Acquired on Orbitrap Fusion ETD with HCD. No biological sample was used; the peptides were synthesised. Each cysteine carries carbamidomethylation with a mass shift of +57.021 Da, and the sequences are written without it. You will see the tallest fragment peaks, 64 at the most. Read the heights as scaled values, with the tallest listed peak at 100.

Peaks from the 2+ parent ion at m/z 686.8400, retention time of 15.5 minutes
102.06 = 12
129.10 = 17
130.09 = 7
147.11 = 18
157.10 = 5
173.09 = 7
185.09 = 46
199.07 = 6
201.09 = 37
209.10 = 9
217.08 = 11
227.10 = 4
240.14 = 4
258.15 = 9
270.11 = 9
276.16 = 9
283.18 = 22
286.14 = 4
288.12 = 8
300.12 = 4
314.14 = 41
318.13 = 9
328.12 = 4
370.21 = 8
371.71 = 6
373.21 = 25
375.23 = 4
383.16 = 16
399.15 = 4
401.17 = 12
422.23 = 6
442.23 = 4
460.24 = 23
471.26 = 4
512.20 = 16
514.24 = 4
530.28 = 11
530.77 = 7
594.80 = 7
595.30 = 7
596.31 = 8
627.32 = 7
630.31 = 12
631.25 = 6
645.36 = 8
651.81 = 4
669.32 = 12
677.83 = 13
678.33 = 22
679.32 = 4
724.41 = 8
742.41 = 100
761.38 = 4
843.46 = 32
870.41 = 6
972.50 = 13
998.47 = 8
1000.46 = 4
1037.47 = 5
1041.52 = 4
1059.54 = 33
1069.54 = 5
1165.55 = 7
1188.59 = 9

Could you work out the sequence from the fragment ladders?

In neutral form, the 2+ precursor at m/z 686.8400 has a mass of 1371.665 Da.

y ions in order from the C-terminus, measured from water plus a proton (19.018):
y1 147.11: +128.09 = K
y2 276.16: +129.05 = E
y3 373.21: +97.05 = P
y4 460.24: +87.03 = S
y6 645.36: +185.12 = possibly G + K
y7 742.41: +97.05 = P
y8 843.46: +101.05 = T
y9 972.50: +129.04 = E
y10 1059.54: +87.04 = S
y11 1188.59: +129.05 = E
The last y ion falls 184.08 short of MH+, which corresponds to possibly P + S

The b series goes from the N-terminus, and its starting value is a proton (1.007):
b2 185.09: +184.08 = possibly P + S
b3 314.14: +129.05 = E
b4 401.17: +87.03 = S
b6 631.25: +230.08 = possibly E + T
b? 1000.46: +369.21 = residues not identified by this step
Subtract the last b ion from the whole peptide (MH+, less water): 354.20 = residues not identified by this step

Combined: <184.08>ESETP<185.12>SPEK. These steps give only the mass of each gap.

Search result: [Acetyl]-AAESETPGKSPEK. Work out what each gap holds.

The gap of 184.08 is [Acetyl]-AA, calculated 184.085.
The gap of 185.12 is GK, calculated 185.116.
Calculated mass 1371.652 Da; observed 1371.665 Da.

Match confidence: 90%
Matched peaks: 102.06 [imm(E)] | 129.10 [y(1)-H2O] | 130.09 [y(1)-NH3] | 147.11 [y(1)] | 157.10 [a(2)] | 173.09 [internal AE-CO] | 185.09 [b(2)] | 199.07 [internal ES-H2O] | 201.09 [internal AE] | 217.08 [internal ES] | 227.10 [internal PE] | 258.15 [y(2)-H2O] | 270.11 [internal AES-H2O] | 276.16 [y(2)] | 283.18 [internal PGK] | 286.14 [a(3)] | 288.12 [internal AES] | 300.12 [internal SET-H2O] | 314.14 [b(3)] | 318.13 [internal SET] | 370.21 [internal PGKS] | 371.71 [y(7)++] | 373.21 [y(3)] | 383.16 [b(4)-H2O] | 401.17 [b(4)] | 422.23 [y(8)++] | 442.23 [y(4)-H2O] | 460.24 [y(4)] | 512.20 [b(5)-H2O] | 530.28 [y(10)++] | 594.80 [y(11)++] | 595.30 [y(11)++ 13C] | 596.31 [internal PGKSPE] | 630.31 [y(12)++] | 631.25 [b(6)] | 645.36 [y(6)] | 677.83 [p-H2O++] | 678.33 [p-NH3++] | 724.41 [y(7)-H2O] | 742.41 [y(7)] | 843.46 [y(8)] | 972.50 [y(9)] | 1000.46 [b(10)] | 1041.52 [y(10)-H2O] | 1059.54 [y(10)] | 1188.59 [y(11)]